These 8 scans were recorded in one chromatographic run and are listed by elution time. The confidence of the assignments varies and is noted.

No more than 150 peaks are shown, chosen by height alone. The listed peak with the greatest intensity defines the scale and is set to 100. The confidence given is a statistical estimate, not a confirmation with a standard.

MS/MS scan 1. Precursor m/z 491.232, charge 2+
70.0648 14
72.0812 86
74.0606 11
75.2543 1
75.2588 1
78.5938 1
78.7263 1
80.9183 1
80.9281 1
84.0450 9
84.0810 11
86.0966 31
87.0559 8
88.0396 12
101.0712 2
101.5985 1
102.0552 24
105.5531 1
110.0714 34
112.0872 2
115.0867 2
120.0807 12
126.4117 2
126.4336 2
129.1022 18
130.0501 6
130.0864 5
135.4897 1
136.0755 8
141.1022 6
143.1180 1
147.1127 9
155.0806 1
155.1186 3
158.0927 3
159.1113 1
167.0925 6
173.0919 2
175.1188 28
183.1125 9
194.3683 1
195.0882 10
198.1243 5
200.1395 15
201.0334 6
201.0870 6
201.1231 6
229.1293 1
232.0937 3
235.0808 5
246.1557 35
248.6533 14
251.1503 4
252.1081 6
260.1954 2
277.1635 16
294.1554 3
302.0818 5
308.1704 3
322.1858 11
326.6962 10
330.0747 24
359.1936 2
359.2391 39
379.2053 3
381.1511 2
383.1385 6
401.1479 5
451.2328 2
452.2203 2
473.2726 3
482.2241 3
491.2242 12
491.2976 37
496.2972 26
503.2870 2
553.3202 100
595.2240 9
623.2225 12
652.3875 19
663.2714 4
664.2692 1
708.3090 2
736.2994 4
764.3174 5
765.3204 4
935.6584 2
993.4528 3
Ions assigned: y5 at 553.3202; immonium V at 72.0812; y3 at 359.2391; y2 at 246.1557; immonium H at 110.0714; immonium L/I at 86.0966; y1 at 175.1188; y4 at 496.2972; immonium E at 102.0552; b3 at 330.0747; y6 at 652.3875; y5^2 at 277.1635; y4^2 at 248.6533; b6 at 623.2225; int. HIA at 322.1858; int. GH at 195.0882; y6^2 at 326.6962; a6 at 595.2240; immonium E-H2O at 84.0450; int. GH-CO at 167.0925; b2 at 201.0334; a3 at 302.0818; int. HI at 251.1503; b7 at 736.2994; int. GHI at 308.1704; y1-NH3 at 158.0927; precursor-H2O^2 at 482.2241; int. VGH at 294.1554; int. GHIA at 379.2053; immonium R-NH3 at 112.0872; a7 at 708.3090; y2-NH3 at 229.1293
Match: C[Pyro-carbamidomethyl]GEVGHIAR
Certainty: 0.75
Lower-ranked matches: anything else (0.25)
Precursor neutral mass: 980.449 Da

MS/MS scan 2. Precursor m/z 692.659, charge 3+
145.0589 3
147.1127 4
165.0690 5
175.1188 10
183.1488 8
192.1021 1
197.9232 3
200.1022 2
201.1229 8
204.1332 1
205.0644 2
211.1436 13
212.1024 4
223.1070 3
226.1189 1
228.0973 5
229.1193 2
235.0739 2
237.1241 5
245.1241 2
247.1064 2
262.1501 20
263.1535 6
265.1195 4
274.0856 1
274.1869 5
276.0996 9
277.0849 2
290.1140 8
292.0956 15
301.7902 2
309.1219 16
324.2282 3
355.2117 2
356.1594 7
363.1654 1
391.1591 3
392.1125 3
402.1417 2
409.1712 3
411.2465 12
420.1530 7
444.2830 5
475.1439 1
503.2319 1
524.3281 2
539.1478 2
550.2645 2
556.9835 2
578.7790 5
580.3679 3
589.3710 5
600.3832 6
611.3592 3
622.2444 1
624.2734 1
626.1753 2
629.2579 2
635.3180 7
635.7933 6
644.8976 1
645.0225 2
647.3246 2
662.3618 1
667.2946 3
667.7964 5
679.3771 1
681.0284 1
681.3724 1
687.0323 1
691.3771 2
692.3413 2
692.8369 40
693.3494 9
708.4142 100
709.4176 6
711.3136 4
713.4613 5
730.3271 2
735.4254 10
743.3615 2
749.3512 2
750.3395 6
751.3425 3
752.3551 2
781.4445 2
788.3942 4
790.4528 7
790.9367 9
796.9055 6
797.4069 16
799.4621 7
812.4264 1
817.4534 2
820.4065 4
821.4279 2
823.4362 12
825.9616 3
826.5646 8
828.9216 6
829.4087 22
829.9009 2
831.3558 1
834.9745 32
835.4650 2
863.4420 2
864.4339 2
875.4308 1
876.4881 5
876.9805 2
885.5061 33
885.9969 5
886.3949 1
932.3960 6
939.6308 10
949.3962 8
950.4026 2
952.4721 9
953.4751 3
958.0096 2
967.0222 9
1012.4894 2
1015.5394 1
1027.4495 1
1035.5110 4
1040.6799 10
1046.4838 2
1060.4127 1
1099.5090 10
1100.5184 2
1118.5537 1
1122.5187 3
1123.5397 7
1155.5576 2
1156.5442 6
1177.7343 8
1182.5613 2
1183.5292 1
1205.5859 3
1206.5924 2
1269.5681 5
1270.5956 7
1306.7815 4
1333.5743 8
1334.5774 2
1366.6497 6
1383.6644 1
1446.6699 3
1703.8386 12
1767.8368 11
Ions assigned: y6 at 708.4142; b3 at 292.0956; y7 at 823.4362; y3 at 411.2465; y15-NH3 at 1767.8368; y1 at 175.1188; y8 at 952.4721; y11 at 1333.5743; b4 at 420.1530; y6 M+1 at 709.4176; y2 at 274.1869; b3-CH4SO at 228.0973; y14-NH3^2 at 820.4065; y12 at 1446.6699; b2 at 145.0589; y5 at 611.3592; y8 M+1 at 953.4751; int. PLI at 324.2282; y11^2 at 667.2946; y4 at 524.3281; y11 M+1 at 1334.5774; b7 at 743.3615; int. MM[Dioxidation]ED at 539.1478; b4-H2O at 402.1417; b7-CH4SO at 679.3771; b3-H2O at 274.0856
Match: SGM[Oxidation]QPLISMM[Dioxidation]EDPSLHVR
Certainty: 0.50
Lower-ranked matches: SGM[Oxidation]QPLISM[Dioxidation]MEDPSLHVR (0.40)
Too few site-determining ions to place the modification firmly.
Precursor neutral mass: 2074.955 Da

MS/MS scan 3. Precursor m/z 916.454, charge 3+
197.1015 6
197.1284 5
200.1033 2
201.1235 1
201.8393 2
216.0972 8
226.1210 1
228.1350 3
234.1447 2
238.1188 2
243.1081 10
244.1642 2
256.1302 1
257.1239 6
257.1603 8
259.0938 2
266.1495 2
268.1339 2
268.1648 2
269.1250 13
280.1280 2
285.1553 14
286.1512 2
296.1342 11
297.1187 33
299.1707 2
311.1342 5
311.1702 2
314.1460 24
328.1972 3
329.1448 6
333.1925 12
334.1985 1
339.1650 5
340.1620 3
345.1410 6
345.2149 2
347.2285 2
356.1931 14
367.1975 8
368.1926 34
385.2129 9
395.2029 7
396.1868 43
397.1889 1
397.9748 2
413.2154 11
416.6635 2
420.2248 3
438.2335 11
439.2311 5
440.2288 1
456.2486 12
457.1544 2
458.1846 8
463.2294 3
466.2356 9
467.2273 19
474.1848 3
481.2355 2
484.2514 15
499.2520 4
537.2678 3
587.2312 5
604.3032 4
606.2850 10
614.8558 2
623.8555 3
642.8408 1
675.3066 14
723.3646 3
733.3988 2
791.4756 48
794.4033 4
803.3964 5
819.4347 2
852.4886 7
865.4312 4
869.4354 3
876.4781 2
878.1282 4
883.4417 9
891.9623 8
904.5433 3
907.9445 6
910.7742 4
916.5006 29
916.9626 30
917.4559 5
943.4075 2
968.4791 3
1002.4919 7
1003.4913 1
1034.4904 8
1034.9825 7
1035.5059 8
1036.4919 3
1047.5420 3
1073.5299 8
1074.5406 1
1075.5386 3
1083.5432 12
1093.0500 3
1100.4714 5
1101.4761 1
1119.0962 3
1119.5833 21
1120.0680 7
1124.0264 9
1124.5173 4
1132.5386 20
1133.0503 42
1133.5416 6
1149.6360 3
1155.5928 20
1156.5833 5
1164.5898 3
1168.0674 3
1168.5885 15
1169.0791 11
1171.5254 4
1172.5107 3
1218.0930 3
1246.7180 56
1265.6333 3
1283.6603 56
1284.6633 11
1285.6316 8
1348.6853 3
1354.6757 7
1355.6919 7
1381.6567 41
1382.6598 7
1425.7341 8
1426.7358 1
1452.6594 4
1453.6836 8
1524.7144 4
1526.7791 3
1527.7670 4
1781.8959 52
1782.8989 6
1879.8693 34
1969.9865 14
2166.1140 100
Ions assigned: y22-H3PO4 at 2166.1140; y12-H3PO4 at 1283.6603; y18-H3PO4 at 1781.8959; b5-NH3 at 396.1868; y22^2 M+1 at 1133.0503; y12 at 1381.6567; y18 at 1879.8693; b4-NH3 at 297.1187; b4 at 314.1460; y22^2 at 1132.5386; b6-NH3 at 467.2273; b6 at 484.2514; int. GGAV at 285.1553; y20-H3PO4 at 1969.9865; y6-H3PO4 at 675.3066; y22-H3PO4^2 at 1083.5432; y2 at 333.1925; b5 at 413.2154; b4-H2O at 296.1342; y12-H3PO4 M+1 at 1284.6633; y5 at 606.2850; b3 at 243.1081; b6-H2O at 466.2356; y22-NH3^2 at 1124.0264; y14-H3PO4 at 1425.7341; b12-NH3 at 1035.5059; y20^2 at 1034.4904; int. QK at 257.1603; y10-H3PO4 at 1073.5299; b5-H2O at 395.2029; y9-H3PO4 at 1002.4919; y12 M+1 at 1382.6598; y18-H3PO4 M+1 at 1782.8989; y9 at 1100.4714; int. PV at 197.1284; y7-H3PO4 at 803.3964; y13 at 1452.6594; y10 at 1171.5254; precursor-NH3^3 at 910.7742; int. PSATAA at 499.2520; b16-H2O at 1348.6853; y15-H3PO4 at 1526.7791; int. GAV at 228.1350; y23^2 at 1168.0674; y23-H3PO4^2 at 1119.0962; int. AQK at 328.1972; y10-H3PO4^2 at 537.2678; int. AQ at 200.1033; int. VAP at 268.1648; int. GAVA at 299.1707; int. PSA-H2O at 238.1188; a4 at 286.1512; int. PSA at 256.1302; y10-H3PO4 M+1 at 1074.5406; y9-H3PO4 M+1 at 1003.4913; y9 M+1 at 1101.4761; y14-H3PO4 M+1 at 1426.7358; b5-NH3 M+1 at 397.1889; y2 M+1 at 334.1985
Match: QGGAVAPVSTPSATAAPIAAQKS[Phospho]GSEWK
Certainty: 0.90
Lower-ranked matches: QGGAVAPVSTPSATAAPIAAQKSGS[Phospho]EWK (0.10)
Too few site-determining ions to place the modification firmly.
Modifications: phosphorylation on S23; Cleavages seen: 12 of 27; Precursor neutral mass: 2746.340 Da

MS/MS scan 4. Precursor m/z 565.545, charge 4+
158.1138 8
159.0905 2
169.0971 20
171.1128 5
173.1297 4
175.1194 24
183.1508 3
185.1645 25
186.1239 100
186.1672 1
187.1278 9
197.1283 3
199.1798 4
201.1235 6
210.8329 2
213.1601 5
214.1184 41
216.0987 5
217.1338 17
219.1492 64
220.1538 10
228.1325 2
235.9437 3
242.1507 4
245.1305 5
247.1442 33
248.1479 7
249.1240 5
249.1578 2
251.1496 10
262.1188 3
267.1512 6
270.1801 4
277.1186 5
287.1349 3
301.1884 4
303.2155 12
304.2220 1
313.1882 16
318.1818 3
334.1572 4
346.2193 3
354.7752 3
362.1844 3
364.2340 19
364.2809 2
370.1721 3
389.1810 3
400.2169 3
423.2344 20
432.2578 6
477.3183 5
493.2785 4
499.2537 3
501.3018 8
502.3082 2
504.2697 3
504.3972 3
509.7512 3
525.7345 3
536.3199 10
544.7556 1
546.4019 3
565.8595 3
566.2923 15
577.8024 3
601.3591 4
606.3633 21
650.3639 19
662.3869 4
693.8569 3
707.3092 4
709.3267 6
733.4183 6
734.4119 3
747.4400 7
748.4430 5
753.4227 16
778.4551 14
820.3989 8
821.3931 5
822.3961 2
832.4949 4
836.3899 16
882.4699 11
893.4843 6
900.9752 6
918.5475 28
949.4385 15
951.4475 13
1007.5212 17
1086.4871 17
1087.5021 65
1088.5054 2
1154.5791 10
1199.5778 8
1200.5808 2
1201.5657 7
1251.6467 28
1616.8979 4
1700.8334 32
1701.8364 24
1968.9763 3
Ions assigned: a2 at 186.1239; b2 at 214.1184; y1 at 175.1194; int. LIH at 364.2340; y8 at 1086.4871; b3 at 313.1882; y7 at 949.4385; y2 at 303.2155; a2 M+1 at 187.1278; y6 at 820.3989; y9 at 1199.5778; y3 at 432.2578; y5 at 707.3092; int. LIHE at 493.2785; int. SQA at 287.1349; int. SQAL at 400.2169; y9 M+1 at 1200.5808; y2 M+1 at 304.2220
Match: NVVFVTSQALIHELC[Carbamidomethyl]DEKR at M+1
Certainty: 0.98
Modifications: carbamidomethylation on C15; Cleavages seen: 10 of 18; Precursor neutral mass: 2258.151 Da (M+1 peak)

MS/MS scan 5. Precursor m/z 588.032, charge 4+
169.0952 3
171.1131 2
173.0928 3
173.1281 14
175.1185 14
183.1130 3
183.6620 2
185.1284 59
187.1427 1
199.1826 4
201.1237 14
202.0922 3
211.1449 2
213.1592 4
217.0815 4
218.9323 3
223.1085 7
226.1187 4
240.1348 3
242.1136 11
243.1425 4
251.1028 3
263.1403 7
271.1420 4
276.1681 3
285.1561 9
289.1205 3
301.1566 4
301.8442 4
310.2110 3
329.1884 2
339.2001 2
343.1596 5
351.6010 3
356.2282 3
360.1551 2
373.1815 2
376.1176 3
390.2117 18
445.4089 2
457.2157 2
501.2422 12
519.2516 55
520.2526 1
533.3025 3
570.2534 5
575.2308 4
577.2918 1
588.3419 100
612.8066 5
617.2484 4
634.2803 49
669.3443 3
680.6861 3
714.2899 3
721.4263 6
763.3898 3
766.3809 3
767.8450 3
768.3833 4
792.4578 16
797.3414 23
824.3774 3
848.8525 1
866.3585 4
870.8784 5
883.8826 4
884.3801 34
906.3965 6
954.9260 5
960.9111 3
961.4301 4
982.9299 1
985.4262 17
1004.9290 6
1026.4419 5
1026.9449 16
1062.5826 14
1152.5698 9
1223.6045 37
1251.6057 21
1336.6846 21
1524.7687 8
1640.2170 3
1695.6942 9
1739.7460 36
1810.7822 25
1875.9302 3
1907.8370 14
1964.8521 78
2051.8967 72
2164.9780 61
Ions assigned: -
Match: unknown
Precursor neutral mass: 2348.099 Da

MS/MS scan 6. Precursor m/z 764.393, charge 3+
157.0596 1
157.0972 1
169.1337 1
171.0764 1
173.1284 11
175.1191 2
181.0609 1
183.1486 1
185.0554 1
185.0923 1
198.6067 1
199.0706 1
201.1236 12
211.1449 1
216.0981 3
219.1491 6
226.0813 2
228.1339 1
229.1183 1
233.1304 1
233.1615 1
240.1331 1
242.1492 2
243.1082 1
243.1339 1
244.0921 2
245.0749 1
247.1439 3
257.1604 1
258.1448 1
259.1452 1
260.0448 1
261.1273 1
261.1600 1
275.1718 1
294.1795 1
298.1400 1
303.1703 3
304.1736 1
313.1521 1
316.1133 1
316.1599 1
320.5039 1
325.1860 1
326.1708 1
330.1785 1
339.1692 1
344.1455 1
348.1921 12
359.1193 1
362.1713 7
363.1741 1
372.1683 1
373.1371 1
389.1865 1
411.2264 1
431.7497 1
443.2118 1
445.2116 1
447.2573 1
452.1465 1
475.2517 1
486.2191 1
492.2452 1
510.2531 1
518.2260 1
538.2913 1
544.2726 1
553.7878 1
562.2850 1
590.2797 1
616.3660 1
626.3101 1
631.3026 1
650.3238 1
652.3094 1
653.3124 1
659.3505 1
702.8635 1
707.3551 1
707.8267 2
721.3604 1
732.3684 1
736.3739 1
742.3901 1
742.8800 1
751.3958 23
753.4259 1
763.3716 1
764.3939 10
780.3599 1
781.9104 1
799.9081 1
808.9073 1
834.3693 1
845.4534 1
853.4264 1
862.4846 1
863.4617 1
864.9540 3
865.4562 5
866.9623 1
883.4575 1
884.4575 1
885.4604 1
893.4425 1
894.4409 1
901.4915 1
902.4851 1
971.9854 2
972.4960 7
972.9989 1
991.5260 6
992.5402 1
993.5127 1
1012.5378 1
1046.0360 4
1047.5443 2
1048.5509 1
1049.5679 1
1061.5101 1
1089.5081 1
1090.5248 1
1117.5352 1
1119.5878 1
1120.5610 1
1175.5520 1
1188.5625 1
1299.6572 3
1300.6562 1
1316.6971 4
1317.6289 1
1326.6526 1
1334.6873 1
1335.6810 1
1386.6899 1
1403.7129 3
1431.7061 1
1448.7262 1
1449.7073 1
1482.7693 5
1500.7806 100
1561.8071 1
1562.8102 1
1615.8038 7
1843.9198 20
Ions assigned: y13 at 1500.7806; y16 at 1843.9198; b3 at 348.1921; b2 at 201.1236; a2 at 173.1284; y14 at 1615.8038; int. FVD at 362.1713; int. FV-CO at 219.1491; y8 at 991.5260; y15^2 M+1 at 865.4562; y13-H2O at 1482.7693; y11 at 1316.6971; int. FV at 247.1439; y12 at 1403.7129; y15^2 at 864.9540; b12 at 1299.6572; y1 at 175.1191; y17^2 at 971.9854; b4 at 447.2573; y6-NH3 at 732.3684; b5 at 562.2850; b5-H2O at 544.2726; y13-NH3^2 at 742.3901; int. LDP at 326.1708; y7 at 862.4846; int. PS at 185.0923; int. PI-CO at 183.1486; y7^2 at 431.7497; int. PSPID at 510.2531; int. DLD at 344.1455; int. VDLD at 443.2118; int. DL at 229.1183; y14-NH3^2 at 799.9081; int. EI at 243.1339; y7-NH3 at 845.4534; int. DE at 245.0749; int. PI at 211.1449; int. PS-CO at 157.0972; int. LF at 261.1600; y12-NH3 at 1386.6899; b3-H2O at 330.1785; y9^2 at 553.7878; int. LFVD at 475.2517; int. FVD M+1 at 363.1741; b12 M+1 at 1300.6562
Match: SLFVDLDPSPIDEIRTGPYR at M+1
Certainty: 0.90
Modifications: none; Cleavages seen: 12 of 19; Precursor neutral mass: 2290.157 Da (M+1 peak)

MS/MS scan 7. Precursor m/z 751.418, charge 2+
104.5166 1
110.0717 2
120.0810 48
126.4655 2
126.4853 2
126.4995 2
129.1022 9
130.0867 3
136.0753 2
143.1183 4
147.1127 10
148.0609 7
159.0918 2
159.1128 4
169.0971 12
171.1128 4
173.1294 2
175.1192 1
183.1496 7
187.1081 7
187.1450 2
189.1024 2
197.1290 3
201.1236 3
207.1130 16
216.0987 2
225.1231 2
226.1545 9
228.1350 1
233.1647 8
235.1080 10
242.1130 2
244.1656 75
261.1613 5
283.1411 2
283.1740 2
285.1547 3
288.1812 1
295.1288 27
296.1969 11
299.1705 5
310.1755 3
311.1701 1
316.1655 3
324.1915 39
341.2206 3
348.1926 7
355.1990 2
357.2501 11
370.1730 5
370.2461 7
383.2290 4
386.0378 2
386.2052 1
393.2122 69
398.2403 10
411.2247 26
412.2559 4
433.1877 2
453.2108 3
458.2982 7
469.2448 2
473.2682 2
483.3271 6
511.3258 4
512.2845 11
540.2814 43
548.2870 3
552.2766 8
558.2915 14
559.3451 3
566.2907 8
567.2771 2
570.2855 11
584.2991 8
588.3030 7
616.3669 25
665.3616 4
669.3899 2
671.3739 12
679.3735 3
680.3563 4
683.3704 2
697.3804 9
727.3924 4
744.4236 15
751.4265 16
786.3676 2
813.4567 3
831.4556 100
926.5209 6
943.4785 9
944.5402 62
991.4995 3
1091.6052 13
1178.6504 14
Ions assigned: y8 at 831.4556; y2 at 244.1656; b4-H2O at 393.2122; y9 at 944.5402; immonium F at 120.0810; b5-H2O at 540.2814; b3 at 324.1915; b4 at 411.2247; y6 at 616.3669; b2-H2O at 207.1130; y7 at 744.4236; y11 at 1178.6504; b5 at 558.2915; y10 at 1091.6052; b6 at 671.3739; int. VS-H2O at 169.0971; a3 at 296.1969; y3 at 357.2501; int. SF at 235.1080; y1 at 147.1127; y1-H2O at 129.1022; y2-H2O at 226.1545; b9 at 943.4785; int. FL-CO at 233.1647; y4 at 458.2982; int. SFL at 348.1926; int. VS at 187.1081; y9-H2O at 926.5209; int. FL at 261.1613; int. VS-CO at 159.1128; y7-NH3 at 727.3924; a4 at 383.2290; a2 at 197.1290; int. LS at 201.1236; y1-NH3 at 130.0867; y5 at 559.3451; b2 at 225.1231; int. SQ at 216.0987; int. LS-CO at 173.1294; int. LSQG at 386.2052
Match: [Glu->pyro-Glu]-EIVSFLSQGTTLPK
Certainty: 0.75
Lower-ranked matches: anything else (0.25)
Precursor neutral mass: 1500.821 Da

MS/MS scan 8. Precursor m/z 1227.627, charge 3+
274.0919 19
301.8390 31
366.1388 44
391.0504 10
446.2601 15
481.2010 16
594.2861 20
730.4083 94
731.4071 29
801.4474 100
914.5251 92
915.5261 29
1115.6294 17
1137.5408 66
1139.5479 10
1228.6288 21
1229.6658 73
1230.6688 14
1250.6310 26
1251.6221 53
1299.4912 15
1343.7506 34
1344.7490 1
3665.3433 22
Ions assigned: y8 at 801.4474; y7 at 730.4083; y9 at 914.5251; y12 at 1229.6658; b10 at 1137.5408; y9 M+1 at 915.5261; y7 M+1 at 731.4071; b11 at 1250.6310; b5 at 594.2861; b4 at 481.2010; y4 at 446.2601; y12 M+1 at 1230.6688
Match: EDHVISTQNLLGTDEGDADTLLLDTVLAGNIDALK at M+1
Certainty: 0.90
Modifications: none; Cleavages seen: 9 of 34; Precursor neutral mass: 3679.859 Da (M+1 peak)

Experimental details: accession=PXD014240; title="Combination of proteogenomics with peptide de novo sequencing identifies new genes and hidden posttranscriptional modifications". Species: Sordaria macrospora. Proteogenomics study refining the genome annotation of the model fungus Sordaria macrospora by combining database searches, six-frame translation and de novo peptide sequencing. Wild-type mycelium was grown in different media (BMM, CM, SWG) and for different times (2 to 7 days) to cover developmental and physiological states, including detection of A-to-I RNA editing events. Sample conditions: strain: R19027 (wild type); genotype: wild type; genome: PRJNA391581; material: mycelium; time: 7 days; medium: BMM liquid medium; method: trypsin digestion, pH 8. Protein digestion was performed with trypsin.